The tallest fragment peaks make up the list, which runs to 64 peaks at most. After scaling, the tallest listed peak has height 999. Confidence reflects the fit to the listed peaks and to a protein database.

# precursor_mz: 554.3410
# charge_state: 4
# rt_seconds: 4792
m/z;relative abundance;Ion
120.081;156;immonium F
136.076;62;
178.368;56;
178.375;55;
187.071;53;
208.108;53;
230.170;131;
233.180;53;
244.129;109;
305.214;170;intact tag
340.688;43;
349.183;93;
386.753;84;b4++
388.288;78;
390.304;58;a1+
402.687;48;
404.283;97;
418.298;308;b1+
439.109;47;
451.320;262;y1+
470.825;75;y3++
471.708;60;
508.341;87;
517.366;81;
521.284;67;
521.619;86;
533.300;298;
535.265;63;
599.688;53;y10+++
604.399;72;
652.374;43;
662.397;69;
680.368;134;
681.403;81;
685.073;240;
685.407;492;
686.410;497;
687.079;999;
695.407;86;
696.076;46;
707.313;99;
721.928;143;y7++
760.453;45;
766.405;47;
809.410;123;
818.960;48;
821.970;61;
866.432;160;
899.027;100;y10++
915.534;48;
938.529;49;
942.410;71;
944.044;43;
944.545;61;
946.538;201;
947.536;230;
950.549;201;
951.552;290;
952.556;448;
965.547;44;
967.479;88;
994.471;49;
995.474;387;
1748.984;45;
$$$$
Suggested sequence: [+304.2071]-IPTRPFEEGK[+304.2071]K[+304.2071] (90%)
Calculated monoisotopic mass: 2213.3354 Da
Mass error: -0.2 ppm
Share of listed intensity explained: 16%
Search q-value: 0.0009
Source protein: Golgi reassembly-stacking protein 2 (Gorasp2, Q99JX3)
Organism: Mus musculus
Measured neutral mass: 2213.335 Da
Order not shown by the fragments: P2-R4, P5-E8, G9-K10

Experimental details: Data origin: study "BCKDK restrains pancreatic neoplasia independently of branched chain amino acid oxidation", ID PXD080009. The sample is from Mus musculus. Recorded for this sample: material: pancreas tissue; extract: phosphopeptide enrichment (Fe-NTA). The sample was digested using trypsin. Fragmentation by HCD; spectra measured on Orbitrap Fusion Lumos.